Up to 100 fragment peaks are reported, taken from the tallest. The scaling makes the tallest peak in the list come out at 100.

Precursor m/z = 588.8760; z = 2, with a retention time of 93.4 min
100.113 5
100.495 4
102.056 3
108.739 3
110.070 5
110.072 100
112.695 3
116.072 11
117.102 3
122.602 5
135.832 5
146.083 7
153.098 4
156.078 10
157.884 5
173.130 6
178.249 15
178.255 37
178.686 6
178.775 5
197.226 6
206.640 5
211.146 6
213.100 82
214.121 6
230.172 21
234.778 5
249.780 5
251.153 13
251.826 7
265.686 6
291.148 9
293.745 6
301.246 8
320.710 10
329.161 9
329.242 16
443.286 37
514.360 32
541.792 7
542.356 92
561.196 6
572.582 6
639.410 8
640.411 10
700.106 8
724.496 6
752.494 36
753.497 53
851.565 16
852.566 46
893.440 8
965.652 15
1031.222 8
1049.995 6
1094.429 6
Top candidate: (+229.16)-VNVPIVLHG [medium]; alternatively (+229.16)-VNVPLVLHG [very low]
Peak identities (first sequence): 110.072 imm H; 211.146 internal PI; 213.100 y2; 214.121 internal NV; 230.172 intact tag; 251.153 internal LH; 301.246 a1; 329.242 b1; 443.286 b2; 514.360 a3; 542.356 b3; 639.410 b4; 724.496 a5; 752.494 b5; 851.565 b6

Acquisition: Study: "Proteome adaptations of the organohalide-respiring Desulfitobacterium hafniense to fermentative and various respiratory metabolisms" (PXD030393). Sample source (organism): Desulfitobacterium hafniense DCB-2. Sample details: strain: DCB-2; material: cells; extract: OFF-Gel peptide fraction; fraction: 10. Peptides were produced with trypsin as the protease. Tandem mass spectra were obtained on Orbitrap Fusion Lumos by means of HCD fragmentation.